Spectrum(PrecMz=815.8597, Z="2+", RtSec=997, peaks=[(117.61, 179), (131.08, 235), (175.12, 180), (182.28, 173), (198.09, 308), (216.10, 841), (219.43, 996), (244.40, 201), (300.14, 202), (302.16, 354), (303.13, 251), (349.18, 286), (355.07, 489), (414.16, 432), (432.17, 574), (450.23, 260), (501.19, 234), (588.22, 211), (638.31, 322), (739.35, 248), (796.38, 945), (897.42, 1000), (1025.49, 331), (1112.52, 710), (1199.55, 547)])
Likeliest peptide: [+57.0215]-TGSESSQTGTSTTSSR
Confidence in the match: likely, 70%
Other candidates: none in contention
Neutral mass: 1629.705 Da
Peak assignments:
ion	m/z
a1	131.08
y1	175.12
b2-H2O	198.09
b2	216.10
b3	303.13
y3	349.18
b4-H2O	414.16
b4	432.17
y4	450.23
b5-H2O	501.19
b6-H2O	588.22
y6	638.31
y7	739.35
y8	796.38
y9	897.42
y10	1025.49
y11	1112.52
y12	1199.55

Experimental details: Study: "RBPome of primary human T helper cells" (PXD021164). The analysed material came from Homo sapiens. The sample: material: CD4+ T helper cells (TH0 culture); treatment: UV crosslinking; extract: oligo-dT RNA interactome capture eluate, RNase treated. The peptides result from digestion with trypsin. Note that the data were acquired on Q Exactive HF with HCD fragmentation.